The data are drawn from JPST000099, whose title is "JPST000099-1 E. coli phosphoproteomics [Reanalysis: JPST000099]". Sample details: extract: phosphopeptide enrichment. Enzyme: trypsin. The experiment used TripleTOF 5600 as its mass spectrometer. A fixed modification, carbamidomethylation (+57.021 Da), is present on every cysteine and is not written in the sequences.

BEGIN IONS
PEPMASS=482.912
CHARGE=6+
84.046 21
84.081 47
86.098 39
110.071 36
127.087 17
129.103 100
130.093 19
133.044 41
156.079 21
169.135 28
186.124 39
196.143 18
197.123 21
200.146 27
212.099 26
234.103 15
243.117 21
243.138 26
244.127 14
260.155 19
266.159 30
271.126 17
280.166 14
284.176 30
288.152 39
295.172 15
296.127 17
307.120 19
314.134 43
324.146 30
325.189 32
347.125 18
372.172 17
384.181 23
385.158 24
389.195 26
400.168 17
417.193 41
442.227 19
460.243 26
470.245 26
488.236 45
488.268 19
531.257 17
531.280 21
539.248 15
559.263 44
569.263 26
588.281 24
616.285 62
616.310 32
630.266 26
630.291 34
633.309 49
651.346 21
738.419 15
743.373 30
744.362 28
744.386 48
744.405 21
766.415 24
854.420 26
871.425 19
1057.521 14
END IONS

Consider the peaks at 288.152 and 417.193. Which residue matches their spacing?
The spacing of 129.041 matches glutamate (E), whose residue mass is 129.043.

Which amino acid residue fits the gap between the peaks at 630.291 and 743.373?
Gap: 113.082 | Match: leucine or isoleucine (L/I) | Residue mass: 113.084

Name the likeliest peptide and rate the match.
  RMEAAGKPTDKPNLVCGPVQICWHK (99%)

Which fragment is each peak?
imm E-H2O = 84.046, imm K-NH3 = 84.081, imm L/I = 86.098, imm H = 110.071, y1-H2O = 129.103, imm C(cam) = 133.044, a2 = 260.155, b2-NH3 = 271.126, y2 = 284.176, b2 = 288.152, internal PTD-H2O = 296.127, internal PTD = 314.134, internal PNL = 325.189, a3 = 389.195, b3-NH3 = 400.168, b3 = 417.193, y3 = 470.245, b4 = 488.236, b5 = 559.263, b6 = 616.285, y4 = 630.291, b12-NH3 2+ = 633.309, y5 = 743.373, b7 = 744.386, y14 2+ = 854.420, y6 = 871.425, b10 = 1057.521

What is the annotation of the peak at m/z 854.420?
The peak at m/z 854.420 belongs to y14 2+, i.e. the last 14 residues (PNLVCGPVQICWHK), charge 2+.